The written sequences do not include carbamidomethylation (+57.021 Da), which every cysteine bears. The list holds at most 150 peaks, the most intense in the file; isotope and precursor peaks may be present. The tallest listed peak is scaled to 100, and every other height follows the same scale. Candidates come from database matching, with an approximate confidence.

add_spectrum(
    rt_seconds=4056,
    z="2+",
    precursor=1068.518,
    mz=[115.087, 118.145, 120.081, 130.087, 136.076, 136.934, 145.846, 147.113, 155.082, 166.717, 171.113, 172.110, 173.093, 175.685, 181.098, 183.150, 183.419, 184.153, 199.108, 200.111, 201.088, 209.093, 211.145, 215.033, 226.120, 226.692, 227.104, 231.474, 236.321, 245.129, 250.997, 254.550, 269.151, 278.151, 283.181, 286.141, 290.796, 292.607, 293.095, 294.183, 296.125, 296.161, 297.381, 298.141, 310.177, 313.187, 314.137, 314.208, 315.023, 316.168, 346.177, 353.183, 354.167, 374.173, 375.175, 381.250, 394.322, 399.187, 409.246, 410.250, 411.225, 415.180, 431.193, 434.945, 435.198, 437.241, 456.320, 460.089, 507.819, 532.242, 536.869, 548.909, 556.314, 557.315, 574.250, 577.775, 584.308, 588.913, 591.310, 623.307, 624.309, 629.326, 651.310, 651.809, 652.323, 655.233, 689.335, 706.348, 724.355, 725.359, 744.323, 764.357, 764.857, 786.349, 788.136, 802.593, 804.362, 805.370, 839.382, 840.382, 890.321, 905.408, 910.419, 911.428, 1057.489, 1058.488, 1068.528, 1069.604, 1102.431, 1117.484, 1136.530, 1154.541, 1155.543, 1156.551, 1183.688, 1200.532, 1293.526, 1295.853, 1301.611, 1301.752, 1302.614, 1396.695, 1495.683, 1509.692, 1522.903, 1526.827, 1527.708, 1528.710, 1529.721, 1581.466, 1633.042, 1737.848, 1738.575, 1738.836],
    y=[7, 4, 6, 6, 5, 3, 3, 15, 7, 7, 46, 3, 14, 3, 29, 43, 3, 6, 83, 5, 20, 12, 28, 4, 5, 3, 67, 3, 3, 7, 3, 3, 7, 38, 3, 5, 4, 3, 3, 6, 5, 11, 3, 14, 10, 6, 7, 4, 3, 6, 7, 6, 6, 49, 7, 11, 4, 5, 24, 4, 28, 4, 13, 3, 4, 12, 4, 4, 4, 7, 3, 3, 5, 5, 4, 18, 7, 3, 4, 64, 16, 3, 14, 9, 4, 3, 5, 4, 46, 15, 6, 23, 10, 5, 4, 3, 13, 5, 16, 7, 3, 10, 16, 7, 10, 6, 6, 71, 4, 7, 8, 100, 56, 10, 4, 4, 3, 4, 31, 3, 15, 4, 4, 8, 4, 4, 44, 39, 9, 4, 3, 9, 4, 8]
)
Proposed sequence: AEPTPLPQ(+0.98)FPFADTPDTYK, probability 99%
Chemical formula: C100H142N20O32 | Calculated monoisotopic mass: 2135.0099 Da | Share of listed intensity explained: 76% | Cleavages seen: 14 of 18 | Precursor neutral mass: 2135.021 Da | Stretches of unproven order: A1-E2, P5-L6, P7-Q8, P15-D16
Matched peaks:
* 120.081 = imm(F)
* 130.087 = y(1)-NH3
* 136.076 = imm(Y)
* 147.113 = y(1)
* 171.113 = PT-CO internal
* 173.093 = a(2)
* 181.098 = PT-H2O internal
* 183.150 = PL-CO internal
* 184.153 = PL-CO internal+i
* 199.108 = PT internal
* 200.111 = PT internal+i
* 201.088 = b(2)
* 209.093 = EP-H2O internal
* 211.145 = PL internal
* 227.104 = EP internal
* 245.129 = FP internal
* 278.151 = PTP-H2O internal
* 296.125 = DTP-H2O internal
* 296.161 = PTP internal
* 298.141 = b(3)
* 310.177 = y(2)
* 314.137 = DTP internal
* 316.168 = PFA internal
* 374.173 = PQ(+0.98)F internal
* 375.175 = PQ(+0.98)F internal+i
* 399.187 = b(4)
* 409.246 = PTPL internal
* 410.250 = PTPL internal+i
* 411.225 = y(3)
* 431.193 = PFAD internal
* 437.241 = PLPQ(+0.98) internal
* 532.242 = PFADT internal
* 577.775 = y(10)^2
* 584.308 = PLPQ(+0.98)F internal
* 623.307 = y(5)
* 624.309 = y(5)+i
* 651.310 = y(11)^2
* 651.809 = y(11)^2+i
* 689.335 = PQ(+0.98)FPFA internal
* 706.348 = y(6)-H2O
* 724.355 = y(6)
* 725.359 = y(6)+i
* 764.357 = y(13)^2
* 764.857 = y(13)^2+i
* 839.382 = y(7)
* 840.382 = y(7)+i
* 910.419 = y(8)
* 911.428 = y(8)+i
* 1057.489 = y(9)
* 1058.488 = y(9)+i
* 1136.530 = y(10)-H2O
* 1154.541 = y(10)
* 1155.543 = y(10)+i
* 1156.551 = y(10)+2i
* 1301.611 = y(11)
* 1302.614 = y(11)+i
* 1509.692 = y(13)-H2O
* 1527.708 = y(13)
* 1528.710 = y(13)+i
* 1529.721 = y(13)+2i
* 1737.848 = y(15)

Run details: Organism of origin: Homo sapiens. Experimental condition: clinical group: histologically normal; time: adult; material: heart; extract: basic reversed-phase peptide fractionation; method: basic reversed-phase fractionation, LTQ Orbitrap Velos; fraction: 23. Digest: trypsin. Dissociation method: HCD.